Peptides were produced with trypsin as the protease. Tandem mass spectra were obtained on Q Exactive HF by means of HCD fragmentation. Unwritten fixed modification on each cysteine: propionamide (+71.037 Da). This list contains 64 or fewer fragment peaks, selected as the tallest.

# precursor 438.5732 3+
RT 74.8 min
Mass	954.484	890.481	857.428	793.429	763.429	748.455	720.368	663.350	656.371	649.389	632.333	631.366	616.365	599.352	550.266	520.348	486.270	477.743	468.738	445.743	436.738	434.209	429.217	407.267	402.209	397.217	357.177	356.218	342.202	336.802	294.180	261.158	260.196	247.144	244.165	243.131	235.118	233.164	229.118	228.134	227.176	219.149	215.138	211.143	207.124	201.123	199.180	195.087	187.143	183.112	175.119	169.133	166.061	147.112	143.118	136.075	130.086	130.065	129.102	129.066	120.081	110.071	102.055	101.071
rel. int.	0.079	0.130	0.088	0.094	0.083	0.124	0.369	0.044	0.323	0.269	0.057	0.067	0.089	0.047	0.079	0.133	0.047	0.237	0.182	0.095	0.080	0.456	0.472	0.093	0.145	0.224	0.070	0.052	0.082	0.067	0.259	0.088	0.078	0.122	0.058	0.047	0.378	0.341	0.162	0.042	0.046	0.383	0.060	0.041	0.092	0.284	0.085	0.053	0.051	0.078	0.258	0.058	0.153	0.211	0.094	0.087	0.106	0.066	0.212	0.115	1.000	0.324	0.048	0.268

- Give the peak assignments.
  175.119 y1+ +R, 550.266 y4+ +IM(+15.99)D, 663.350 y5+ +L, 720.368 y6+ +G, 857.428 y7+ +H, 429.217 y7++, 954.484 y8+ +P, 477.743 y8++, 247.144 b2+ +VF, 486.270 y4-CH4SO+, 599.352 y5-CH4SO+, 656.371 y6-CH4SO+, 793.429 y7-CH4SO+, 397.217 y7-CH4SO++, 890.481 y8-CH4SO+, 445.743 y8-CH4SO++, 468.738 y8-H2O++, 219.149 a2+, 110.071 imm H, 120.081 imm F

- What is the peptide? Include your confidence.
  VFIPHGLIM(+15.99)DR
Match confidence: near certain
Other candidates: nothing close

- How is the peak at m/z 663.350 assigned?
  m/z 663.350 is identified as y5+, representing the last 5 residues (LIMDR), charge 1+.

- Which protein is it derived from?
  Hypoxanthine-guanine phosphoribosyltransferase (HPRT1, P00492), residues 35 to 45.